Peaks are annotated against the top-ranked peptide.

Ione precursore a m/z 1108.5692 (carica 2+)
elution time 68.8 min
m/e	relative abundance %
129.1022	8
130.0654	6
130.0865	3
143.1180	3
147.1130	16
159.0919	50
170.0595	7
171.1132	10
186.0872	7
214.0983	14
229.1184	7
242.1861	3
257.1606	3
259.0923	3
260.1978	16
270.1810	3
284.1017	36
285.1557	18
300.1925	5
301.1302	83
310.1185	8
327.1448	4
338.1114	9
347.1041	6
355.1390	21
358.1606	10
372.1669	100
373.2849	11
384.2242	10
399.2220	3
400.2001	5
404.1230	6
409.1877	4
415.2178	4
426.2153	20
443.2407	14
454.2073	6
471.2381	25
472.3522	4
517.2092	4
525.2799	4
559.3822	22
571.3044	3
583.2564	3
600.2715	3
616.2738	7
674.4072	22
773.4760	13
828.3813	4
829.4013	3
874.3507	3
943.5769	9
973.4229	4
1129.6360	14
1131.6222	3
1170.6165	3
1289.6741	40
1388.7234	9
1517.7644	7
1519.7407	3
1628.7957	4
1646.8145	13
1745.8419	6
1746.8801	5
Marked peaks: 129.1022 is y1-H2O | 130.0865 is y1-NH3 | 143.1180 is internal AV-CO | 147.1130 is y1 | 159.0919 is immonium W | 171.1132 is internal AV | 186.0872 is internal NA | 229.1184 is internal VE | 242.1861 is y2-H2O | 259.0923 is internal EE | 260.1978 is y2 | 270.1810 is internal AVV | 284.1017 is b2-NH3 | 285.1557 is internal NAV | 300.1925 is internal SVI | 301.1302 is b2 | 347.1041 is internal C[+57.0215]GE | 355.1390 is b3-NH3 | 358.1606 is internal VEE | 372.1669 is b3 | 373.2849 is y3 | 384.2242 is internal NAVV | 399.2220 is internal AVVE | 404.1230 is internal C[+57.0215]GEG | 415.2178 is internal LVDS | 443.2407 is a4 | 454.2073 is b4-NH3 | 471.2381 is b4 | 472.3522 is y4 | 559.3822 is y5 | 674.4072 is y6 | 773.4760 is y7 | 828.3813 is b7 | 943.5769 is y9 | 1129.6360 is y11 | 1289.6741 is y12 | 1388.7234 is y13 | 1517.7644 is y14 | 1628.7957 is y15-H2O | 1646.8145 is y15
Putative peptide: WNAVVEEVC[+57.0215]GEGLVDSVILK (confidence 0.99)
PTMs: carbamidomethylation on C9; Theoretical neutral mass: 2215.1195 Da; Error: +2.0 ppm; Bond coverage: 16 of 19; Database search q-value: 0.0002; Measured neutral mass: 2215.124 Da; Residues the ladder does not order: W1-N2, G10-E11, G12-L13

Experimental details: Sample conditions: organism: Treponema pedis; material: cell pellet. The protease used was trypsin. Measured on Q Exactive.